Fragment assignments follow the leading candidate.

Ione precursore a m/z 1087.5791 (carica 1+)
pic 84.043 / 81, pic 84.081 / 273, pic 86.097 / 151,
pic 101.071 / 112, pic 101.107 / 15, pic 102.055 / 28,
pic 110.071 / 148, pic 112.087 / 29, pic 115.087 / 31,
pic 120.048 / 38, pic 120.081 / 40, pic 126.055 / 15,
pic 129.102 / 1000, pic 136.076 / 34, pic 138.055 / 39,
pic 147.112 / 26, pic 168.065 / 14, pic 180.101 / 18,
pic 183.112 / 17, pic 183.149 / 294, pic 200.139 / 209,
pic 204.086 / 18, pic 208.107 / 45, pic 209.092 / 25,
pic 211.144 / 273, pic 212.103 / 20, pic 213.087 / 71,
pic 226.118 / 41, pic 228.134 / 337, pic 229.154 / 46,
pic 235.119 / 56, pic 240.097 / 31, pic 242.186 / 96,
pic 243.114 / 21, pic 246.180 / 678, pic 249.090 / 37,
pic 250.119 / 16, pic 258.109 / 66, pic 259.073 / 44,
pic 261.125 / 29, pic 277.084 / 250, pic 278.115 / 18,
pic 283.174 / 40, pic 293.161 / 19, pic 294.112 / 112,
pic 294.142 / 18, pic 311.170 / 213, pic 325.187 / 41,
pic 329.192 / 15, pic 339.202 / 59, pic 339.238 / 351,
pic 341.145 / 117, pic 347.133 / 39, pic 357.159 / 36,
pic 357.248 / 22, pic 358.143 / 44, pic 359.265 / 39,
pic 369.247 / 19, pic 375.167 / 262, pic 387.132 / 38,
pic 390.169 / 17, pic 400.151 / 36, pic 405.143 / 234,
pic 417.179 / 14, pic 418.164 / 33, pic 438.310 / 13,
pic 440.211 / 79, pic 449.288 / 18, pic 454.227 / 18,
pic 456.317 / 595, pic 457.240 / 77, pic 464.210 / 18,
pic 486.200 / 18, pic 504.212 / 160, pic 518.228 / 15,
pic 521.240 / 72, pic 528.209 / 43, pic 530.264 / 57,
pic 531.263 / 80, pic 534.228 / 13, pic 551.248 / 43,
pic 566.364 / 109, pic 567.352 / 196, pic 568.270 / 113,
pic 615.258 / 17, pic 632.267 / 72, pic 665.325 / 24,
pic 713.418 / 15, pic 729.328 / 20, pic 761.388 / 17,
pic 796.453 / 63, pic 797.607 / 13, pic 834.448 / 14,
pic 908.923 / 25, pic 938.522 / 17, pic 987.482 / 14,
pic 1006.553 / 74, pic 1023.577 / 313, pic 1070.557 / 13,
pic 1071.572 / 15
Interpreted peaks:
y2 +KV: 246.180
y3 +I: 359.265
y4 +P: 456.317
y6 +EQ: 713.418
b2 +NL: 228.134
b3 +M(+15.99): 375.167
b4 +E: 504.212
b5 +Q: 632.267
b6 +P: 729.328
y4-H2O: 438.310
y5-NH3: 567.352
y7-CH4SO: 796.453
b3-CH4SO: 311.170
b4-CH4SO: 440.211
b4-H2O: 486.200
b5-CH4SO: 568.270
b6-CH4SO: 665.325
a2: 200.139
parent-CH4SO: 1023.577
parent-NH3: 1070.557
internal-QPI: 339.202
internal-PIK: 339.238
internal-M(+15.99)EQ-H2O: 387.132
internal-LM(+15.99)E: 390.169
internal-M(+15.99)EQ: 405.143
internal-LM(+15.99)EQ: 518.228
immonium E-H2O: 84.043
immonium K-NH3: 84.081
immonium L/I: 86.097
immonium Q: 101.071
immonium K: 101.107
immonium E: 102.055
Candidates, best first: {"NLM(+15.99)EQPIKV": "99%"}
PTMs: oxidation on M3 | Molecular formula: C47H82N12O15S | Theoretical neutral mass: 1086.5743 Da | Source protein: Junction plakoglobin (JUP, P14923) | Protein positions: 5-13 | Species: Homo sapiens | Stretches of unproven order: N1-L2, K8-V9

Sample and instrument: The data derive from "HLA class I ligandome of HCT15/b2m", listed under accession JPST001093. Organism of origin: Homo sapiens. Digestion protocol: none (no protease). MS used: Q Exactive.